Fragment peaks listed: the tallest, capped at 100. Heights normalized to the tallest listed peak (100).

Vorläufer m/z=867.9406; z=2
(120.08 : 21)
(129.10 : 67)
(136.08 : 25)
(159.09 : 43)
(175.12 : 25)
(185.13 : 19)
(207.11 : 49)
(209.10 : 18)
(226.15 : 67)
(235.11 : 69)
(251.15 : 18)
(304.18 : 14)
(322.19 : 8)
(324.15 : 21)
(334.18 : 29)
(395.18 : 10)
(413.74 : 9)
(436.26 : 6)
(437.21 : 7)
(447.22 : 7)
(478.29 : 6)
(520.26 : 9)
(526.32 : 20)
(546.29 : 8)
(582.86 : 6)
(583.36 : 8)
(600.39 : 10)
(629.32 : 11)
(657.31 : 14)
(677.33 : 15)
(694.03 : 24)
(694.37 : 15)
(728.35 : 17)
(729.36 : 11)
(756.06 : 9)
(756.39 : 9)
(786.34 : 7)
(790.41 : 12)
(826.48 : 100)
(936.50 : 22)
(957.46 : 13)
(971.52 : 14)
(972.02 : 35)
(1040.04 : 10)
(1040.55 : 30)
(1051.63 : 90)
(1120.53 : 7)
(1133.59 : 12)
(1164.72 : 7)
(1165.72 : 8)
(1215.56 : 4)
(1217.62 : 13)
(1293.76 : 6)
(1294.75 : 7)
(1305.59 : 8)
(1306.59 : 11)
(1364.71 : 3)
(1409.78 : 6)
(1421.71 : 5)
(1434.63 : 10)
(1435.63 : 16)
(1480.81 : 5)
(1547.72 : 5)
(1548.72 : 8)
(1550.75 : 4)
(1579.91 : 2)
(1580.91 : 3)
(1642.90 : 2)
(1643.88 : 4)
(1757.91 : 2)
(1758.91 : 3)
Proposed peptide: IAEGFGDAALIMVDNAK
Chance of being right: 0.90
Modified residues: none
Formula: C76H123N19O25S
Precursor mass error: +0.5 ppm
Intensity explained: 17%
Observed mass: 1733.867 Da
Peaks accounted for: 120.08 imm(F); 129.10 y1-H2O; 185.13 b2; 447.22 y4; 546.29 y5; 677.33 y6; 790.41 y7; 1040.55 b11-H2O; 1217.62 y12; 1421.71 y14; 1550.75 y15
Likely co-fragmented peptide: SFVWHALDYADELPKPEQLAIR (3+), giving 175.12 y1; 235.11 b2; 334.18 b3; 520.26 b4; 600.39 y5; 657.31 b5; 728.35 b6; 826.48 y7; 1051.63 y9; 1293.76 y11; 1305.59 b11; 1434.63 b12; 1547.72 b13; 1757.91 y15

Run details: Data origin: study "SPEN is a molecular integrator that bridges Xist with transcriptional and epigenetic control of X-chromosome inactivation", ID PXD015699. The sample under study is from Mus musculus. Experimental condition: material: nuclear extract; extract: GFP-trap immunoprecipitate. The enzyme used for digestion was trypsin. Measured on Q Exactive HF-X (HCD).